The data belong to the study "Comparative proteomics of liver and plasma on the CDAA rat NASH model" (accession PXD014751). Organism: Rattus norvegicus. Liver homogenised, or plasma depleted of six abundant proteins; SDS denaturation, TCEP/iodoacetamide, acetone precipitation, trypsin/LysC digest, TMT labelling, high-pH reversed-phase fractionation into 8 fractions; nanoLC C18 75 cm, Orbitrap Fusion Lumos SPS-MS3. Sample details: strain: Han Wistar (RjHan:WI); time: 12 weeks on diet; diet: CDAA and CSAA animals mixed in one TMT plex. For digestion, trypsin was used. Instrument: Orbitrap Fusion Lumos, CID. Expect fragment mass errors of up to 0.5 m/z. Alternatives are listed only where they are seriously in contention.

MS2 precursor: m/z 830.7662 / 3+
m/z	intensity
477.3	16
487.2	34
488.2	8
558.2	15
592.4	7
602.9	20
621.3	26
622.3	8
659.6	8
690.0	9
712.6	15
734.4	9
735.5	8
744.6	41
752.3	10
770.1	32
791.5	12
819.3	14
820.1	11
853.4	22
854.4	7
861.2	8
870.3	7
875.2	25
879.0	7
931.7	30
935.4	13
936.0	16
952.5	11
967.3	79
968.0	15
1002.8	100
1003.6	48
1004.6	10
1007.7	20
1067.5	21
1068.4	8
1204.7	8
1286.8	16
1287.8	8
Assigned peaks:
ion	m/z
y2 +TK(tmt)	477.3
y3 +D	592.4
y4 +C(cam)	752.3
y5 +T	853.4
y6 +V	952.5
y7 +D	1067.5
y8 +H	1204.7
y8++	602.9
y9++ +L	659.6
y11++ +GL	744.6
y14++ +GPN(deam)	879.0
b3 +(tmt)-YID	621.3
b5 +IG	791.5
b10	1286.8
b11++ +H	712.6
b12++ +D	770.1
b13++ +V	819.3
b16++ +TC(cam)D	1007.7
b14-H2O++	861.2
b4 or y4-H2O	734.4
y15++ or y6-NH3	935.4
b3 iso1	622.3
y5 iso1	854.4
y7 iso1	1068.4
b10 iso1	1287.8
Hits:
1. (tmt)-YIDIGPN(deam)GLLHDVTC(cam)DTK(tmt) | near certain, 98%
Mods: a TMT 6/10/11-plex tag on the N-terminus, deamidation on N7, carbamidomethylation on C15 and a TMT 6/10/11-plex tag on K18
Formula: C104[13C]8H178N24[15N]2O35S
Bonds covered: 12 of 17
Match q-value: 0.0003
Protein match: Cytochrome P450 2c13 (Cyp2c13, M0RD38)
Organism: Rattus norvegicus
Measured neutral mass: 2489.277 Da